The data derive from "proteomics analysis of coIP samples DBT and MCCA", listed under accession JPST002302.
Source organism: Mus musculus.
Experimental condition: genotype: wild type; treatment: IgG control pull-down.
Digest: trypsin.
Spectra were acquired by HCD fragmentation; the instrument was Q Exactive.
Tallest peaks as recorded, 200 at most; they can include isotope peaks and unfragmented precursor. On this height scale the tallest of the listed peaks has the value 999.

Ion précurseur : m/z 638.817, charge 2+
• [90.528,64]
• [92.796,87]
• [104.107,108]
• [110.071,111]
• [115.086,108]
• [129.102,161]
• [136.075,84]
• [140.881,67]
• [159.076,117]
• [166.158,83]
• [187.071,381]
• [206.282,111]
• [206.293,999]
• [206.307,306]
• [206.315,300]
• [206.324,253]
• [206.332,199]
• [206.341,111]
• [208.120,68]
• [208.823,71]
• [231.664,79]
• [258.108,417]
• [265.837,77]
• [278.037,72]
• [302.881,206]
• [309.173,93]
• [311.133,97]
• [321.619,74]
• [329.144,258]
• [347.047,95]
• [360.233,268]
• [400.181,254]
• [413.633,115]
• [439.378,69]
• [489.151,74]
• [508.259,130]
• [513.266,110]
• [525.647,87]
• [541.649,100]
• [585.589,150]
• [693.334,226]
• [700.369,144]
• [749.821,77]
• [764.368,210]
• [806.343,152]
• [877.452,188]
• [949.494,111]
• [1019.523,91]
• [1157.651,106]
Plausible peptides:
- DAAAALAAM(+15.99)N(+0.98)GRK	98%
PTMs: oxidation on M9 and deamidation on N10; Chemical formula: C51H89N17O19S; Calculated monoisotopic mass: 1275.6241 Da; Cleavages seen: 7 of 12; From protein: Nucleolysin TIAR (Tial1, P70318); Protein positions: 77-89; Organism: Mus musculus; Precursor neutral mass: 1275.619 Da; Residues the ladder does not order: D1-A2, A8-N10, G11-K13
Identified fragments: b3 at 258.11, b2 at 187.07, y3 at 360.23, b4 at 329.14, b5 at 400.18, y6 at 693.33, y7 at 764.37, y8 at 877.45, y1-18 at 129.10, y7-64 at 700.37, a2 at 159.08, b6 at 513.27, b4-18 at 311.13, y10 at 1019.52